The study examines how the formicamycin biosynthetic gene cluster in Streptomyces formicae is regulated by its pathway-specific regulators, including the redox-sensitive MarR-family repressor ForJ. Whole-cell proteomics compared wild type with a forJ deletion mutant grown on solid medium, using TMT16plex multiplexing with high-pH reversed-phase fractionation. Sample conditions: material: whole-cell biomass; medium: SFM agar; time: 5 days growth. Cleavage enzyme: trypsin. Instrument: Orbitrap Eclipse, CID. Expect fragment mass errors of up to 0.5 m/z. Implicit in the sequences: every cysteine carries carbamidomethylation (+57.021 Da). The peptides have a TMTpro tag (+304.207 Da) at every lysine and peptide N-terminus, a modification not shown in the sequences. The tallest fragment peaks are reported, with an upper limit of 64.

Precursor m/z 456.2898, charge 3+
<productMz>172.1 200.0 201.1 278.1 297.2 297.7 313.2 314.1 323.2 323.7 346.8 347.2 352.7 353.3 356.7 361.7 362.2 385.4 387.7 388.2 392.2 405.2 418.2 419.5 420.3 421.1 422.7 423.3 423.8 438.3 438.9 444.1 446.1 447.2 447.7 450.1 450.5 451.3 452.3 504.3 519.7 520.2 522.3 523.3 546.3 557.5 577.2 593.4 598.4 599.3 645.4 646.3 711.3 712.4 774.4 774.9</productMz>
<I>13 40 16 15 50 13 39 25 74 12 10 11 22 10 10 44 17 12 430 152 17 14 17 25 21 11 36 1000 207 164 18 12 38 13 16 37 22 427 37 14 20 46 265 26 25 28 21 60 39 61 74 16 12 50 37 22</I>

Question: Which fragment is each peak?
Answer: y1 +K (451.3), y2 +A (522.3), y3 +A (593.4), y3^2+ (297.2), y4^2+ +E (361.7), b3 +VAA (546.3), b4 +V (645.4), b4^2+ (323.2), b5^2+ +E (387.7), b6^2+ +A (423.3), y1 isotope (452.3), y2 isotope (523.3), b4 isotope (646.3)

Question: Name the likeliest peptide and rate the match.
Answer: VAAVEAAK, probability 99%

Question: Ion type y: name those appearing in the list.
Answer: y1, y2, y3 and y4.

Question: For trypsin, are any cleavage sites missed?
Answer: The peptide contains none.